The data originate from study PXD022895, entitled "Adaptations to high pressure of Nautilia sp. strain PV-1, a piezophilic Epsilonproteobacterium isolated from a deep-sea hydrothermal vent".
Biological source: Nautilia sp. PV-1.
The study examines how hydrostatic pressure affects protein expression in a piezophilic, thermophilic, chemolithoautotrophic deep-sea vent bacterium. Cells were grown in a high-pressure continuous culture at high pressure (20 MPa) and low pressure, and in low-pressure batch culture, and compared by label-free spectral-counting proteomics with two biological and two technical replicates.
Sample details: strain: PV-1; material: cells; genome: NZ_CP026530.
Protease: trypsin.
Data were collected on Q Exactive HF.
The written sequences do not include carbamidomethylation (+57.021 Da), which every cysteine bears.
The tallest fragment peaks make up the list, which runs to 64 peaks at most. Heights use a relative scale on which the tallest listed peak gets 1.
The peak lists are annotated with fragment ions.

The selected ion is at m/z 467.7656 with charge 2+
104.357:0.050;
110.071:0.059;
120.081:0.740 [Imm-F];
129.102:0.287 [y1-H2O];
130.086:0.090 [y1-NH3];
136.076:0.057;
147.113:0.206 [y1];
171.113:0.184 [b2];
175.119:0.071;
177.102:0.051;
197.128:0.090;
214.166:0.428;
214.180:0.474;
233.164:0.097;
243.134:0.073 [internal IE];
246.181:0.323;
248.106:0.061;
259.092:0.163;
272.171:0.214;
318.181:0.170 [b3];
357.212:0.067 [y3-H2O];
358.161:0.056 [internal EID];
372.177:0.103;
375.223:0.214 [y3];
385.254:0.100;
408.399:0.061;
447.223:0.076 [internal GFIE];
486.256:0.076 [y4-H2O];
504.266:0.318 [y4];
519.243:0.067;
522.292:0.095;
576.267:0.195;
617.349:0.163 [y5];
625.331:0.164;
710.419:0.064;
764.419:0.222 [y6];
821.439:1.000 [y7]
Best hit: LGFIEIDK (prob. 0.99)
Modifications: none
Elemental formula: C44H71N9O13
Cleavages seen: 6 of 7
Source protein: Amino-acid acetyltransferase (NAMH_1193, B9LAC9)
Protein positions: 117-124
Measured neutral mass: 933.517 Da